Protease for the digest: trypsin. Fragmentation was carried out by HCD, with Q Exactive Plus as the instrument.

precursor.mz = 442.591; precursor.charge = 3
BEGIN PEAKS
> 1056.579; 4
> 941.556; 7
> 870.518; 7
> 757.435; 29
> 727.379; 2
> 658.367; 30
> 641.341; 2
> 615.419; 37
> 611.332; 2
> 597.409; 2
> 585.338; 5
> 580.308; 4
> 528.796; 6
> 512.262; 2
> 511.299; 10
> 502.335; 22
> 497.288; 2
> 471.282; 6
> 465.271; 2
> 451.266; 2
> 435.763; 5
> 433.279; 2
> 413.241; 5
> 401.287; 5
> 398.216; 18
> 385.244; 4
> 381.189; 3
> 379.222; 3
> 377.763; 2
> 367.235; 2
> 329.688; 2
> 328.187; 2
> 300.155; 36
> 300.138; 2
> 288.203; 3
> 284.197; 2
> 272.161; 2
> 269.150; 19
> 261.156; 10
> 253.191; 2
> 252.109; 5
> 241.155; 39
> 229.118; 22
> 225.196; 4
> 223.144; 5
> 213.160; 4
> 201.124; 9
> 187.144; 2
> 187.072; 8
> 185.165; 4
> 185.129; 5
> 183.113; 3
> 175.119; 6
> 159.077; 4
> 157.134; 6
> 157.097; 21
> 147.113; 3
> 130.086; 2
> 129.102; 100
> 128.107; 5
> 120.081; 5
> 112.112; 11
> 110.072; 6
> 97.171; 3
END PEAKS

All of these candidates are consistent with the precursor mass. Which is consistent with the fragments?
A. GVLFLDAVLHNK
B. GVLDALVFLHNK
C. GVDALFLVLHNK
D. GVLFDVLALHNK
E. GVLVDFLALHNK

B (GVLDALVFLHNK).

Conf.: 0.99
Ions assigned: a2 (129.10) | int(LDA) (300.16) | y5 (658.37) | y6 (757.44) | int(LD) (229.12) | b2 (157.10) | y3 (398.22) | y2 (261.16) | y4 (511.30) | int(LD-CO) (201.12) | int(DA) (187.07) | y7 (870.52) | y8 (941.56) | y9²⁺ (528.80) | y8²⁺ (471.28) | int(AL-CO) (157.13) | imm(H) (110.07) | int(AL) (185.13) | y10²⁺ (585.34) | int(LDAL) (413.24) | imm(F) (120.08) | y7²⁺ (435.76) | int(HN) (252.11) | int(VL-CO) (185.17) | y9 (1056.58) | int(DA-CO) (159.08) | int(VL) (213.16) | y1 (147.11) | y3-NH3 (381.19) | y6²⁺ (379.22) | y5²⁺ (329.69) | int(VFLH) (497.29) | int(FLHN) (512.26) | y1-NH3 (130.09) | y5-NH3 (641.34) | int(ALV) (284.20) | int(VLD) (328.19)